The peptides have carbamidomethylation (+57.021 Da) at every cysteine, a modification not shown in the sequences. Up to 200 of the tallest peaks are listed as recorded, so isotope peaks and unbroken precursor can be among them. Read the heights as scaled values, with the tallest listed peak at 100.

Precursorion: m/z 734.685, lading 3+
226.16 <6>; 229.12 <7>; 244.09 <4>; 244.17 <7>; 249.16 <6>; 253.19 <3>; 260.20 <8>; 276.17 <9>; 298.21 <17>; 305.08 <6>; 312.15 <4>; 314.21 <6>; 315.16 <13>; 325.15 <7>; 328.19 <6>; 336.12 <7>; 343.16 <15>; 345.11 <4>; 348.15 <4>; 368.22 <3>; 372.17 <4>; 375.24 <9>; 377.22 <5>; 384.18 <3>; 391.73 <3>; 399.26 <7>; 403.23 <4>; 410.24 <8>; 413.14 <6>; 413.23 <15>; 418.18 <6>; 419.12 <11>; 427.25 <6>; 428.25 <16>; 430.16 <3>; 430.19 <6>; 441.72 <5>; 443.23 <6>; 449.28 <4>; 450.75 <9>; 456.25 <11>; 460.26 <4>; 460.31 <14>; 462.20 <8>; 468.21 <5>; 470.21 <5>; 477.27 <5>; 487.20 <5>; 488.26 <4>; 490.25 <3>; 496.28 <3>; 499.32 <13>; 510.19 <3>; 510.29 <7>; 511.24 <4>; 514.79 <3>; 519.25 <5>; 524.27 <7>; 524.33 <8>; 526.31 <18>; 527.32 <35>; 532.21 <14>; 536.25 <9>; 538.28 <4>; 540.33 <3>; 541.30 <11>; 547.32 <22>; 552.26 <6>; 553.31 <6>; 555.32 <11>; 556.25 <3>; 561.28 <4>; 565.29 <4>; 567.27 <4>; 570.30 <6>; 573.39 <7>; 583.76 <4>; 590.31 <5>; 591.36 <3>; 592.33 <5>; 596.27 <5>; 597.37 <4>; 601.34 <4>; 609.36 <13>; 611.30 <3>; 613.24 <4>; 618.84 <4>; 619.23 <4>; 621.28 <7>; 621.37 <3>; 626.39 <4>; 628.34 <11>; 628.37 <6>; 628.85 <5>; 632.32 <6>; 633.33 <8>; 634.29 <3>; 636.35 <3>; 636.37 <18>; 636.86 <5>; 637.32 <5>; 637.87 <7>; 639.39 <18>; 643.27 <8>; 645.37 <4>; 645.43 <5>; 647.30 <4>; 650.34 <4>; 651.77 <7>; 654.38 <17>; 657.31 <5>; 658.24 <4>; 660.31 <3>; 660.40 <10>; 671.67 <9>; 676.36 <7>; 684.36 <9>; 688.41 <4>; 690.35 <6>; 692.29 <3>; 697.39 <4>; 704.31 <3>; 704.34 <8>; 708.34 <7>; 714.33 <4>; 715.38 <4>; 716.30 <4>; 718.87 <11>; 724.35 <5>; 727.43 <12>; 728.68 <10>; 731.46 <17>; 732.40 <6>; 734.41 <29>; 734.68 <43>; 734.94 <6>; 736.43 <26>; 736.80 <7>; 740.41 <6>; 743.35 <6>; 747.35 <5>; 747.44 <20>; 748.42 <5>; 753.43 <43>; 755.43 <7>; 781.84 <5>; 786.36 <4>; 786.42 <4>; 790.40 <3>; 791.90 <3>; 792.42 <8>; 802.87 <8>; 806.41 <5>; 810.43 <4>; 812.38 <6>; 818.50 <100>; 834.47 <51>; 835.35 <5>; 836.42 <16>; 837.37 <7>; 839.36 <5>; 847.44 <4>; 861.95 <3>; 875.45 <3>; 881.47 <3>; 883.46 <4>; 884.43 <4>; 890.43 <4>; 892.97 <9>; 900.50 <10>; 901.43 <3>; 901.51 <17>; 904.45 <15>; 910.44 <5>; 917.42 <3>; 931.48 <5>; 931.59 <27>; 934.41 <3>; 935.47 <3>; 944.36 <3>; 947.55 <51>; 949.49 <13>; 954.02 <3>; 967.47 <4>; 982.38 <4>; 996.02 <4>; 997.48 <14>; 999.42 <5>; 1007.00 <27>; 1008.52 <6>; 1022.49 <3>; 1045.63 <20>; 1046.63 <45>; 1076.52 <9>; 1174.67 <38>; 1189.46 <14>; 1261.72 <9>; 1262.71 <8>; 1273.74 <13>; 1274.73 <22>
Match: (+42.01)-M(+15.99)DNLSFHDGNIFNLLHTR
Match probability: 0.99
Modifications: acetylation on the N-terminus and oxidation on M1 | Molecular formula: C96H144N28O30S | Share of listed intensity explained: 19%
Peak labels:
ion	m/z
precursor³⁺	734.68
y6	753.43
y17²⁺	1007.00
y4	526.31
y5	639.39
y3	413.23
b10	1189.46
b4	532.21
y16²⁺	949.49
y9-H2O²⁺	555.32
b3	419.12
y12²⁺	718.87
y7	900.50
precursor-H2O³⁺	728.68
y2	276.17
y17³⁺	671.67
y7²⁺	450.75
y16³⁺	633.33
b11-NH3²⁺	643.27
b11²⁺	651.77
b2	305.08
y6²⁺	377.22
b7-CH4SO	839.36
y7-NH3	883.46
b5	619.23
y11²⁺	650.34
b12-H2O²⁺	716.30
y6-H2O²⁺	368.22

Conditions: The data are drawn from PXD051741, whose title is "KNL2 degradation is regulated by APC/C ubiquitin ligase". The biological material was derived from Arabidopsis thaliana. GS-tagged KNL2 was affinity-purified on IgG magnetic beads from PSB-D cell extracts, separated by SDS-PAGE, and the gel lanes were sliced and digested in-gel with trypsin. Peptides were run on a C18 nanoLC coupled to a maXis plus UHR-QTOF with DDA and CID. Recorded for this sample: extract: IgG bead affinity purification, in-gel tryptic digest. The enzyme used for digestion was trypsin. Acquisition was done on maXis.